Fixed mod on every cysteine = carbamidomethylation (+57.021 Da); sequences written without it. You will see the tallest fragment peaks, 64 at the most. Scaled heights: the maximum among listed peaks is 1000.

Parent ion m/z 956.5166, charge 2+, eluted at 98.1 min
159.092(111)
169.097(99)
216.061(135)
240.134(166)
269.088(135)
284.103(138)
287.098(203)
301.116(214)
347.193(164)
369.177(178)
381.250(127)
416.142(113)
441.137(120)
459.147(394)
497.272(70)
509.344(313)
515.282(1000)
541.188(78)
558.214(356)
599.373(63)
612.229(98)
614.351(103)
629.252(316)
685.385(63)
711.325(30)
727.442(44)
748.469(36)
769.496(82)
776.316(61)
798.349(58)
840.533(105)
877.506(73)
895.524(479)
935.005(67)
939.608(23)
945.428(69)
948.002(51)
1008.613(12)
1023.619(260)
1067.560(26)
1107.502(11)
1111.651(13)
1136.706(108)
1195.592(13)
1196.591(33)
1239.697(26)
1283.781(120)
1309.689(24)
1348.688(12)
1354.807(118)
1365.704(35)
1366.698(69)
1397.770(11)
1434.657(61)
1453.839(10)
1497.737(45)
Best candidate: (+43.01)-DGAGDVAFIKPLAVPAAEK - 85% or other - 15%
Modifications: carbamylation on the N-terminus | Chemical formula: C86H138N22O27 | Calculated mass: 1911.0102 Da | Precursor mass error: +4.4 ppm | Matched intensity: 73% | Backbone bonds with an ion: 12 of 18 | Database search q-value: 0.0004 | Neutral mass: 1911.019 Da | Residues whose order the peaks leave open: D1-G2, G4-D5, P11-L12, P15-A16, A17-K19
What each peak is:
347.193 → y3
515.282 → y5
614.351 → y6
685.385 → y7
895.524 → y9
1023.619 → y10
1136.706 → y11
1283.781 → y12
1354.807 → y13
727.442 → y14^2+
216.061 → b2
287.098 → b3
459.147 → b5
558.214 → b6
629.252 → b7
776.316 → b8
497.272 → y5-H2O
269.088 → b3-H2O
441.137 → b5-H2O
948.002 → precursor-NH3^2+
169.097 → internal PA
240.134 → internal PAA
301.116 → internal GAGD
369.177 → internal PAAE
381.250 → internal PLAV

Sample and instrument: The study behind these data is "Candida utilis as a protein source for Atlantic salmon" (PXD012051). The biological source of the sample is Salmo salar. Conditions of this sample: material: blood plasma. The digestion used trypsin. Recorded on Q Exactive.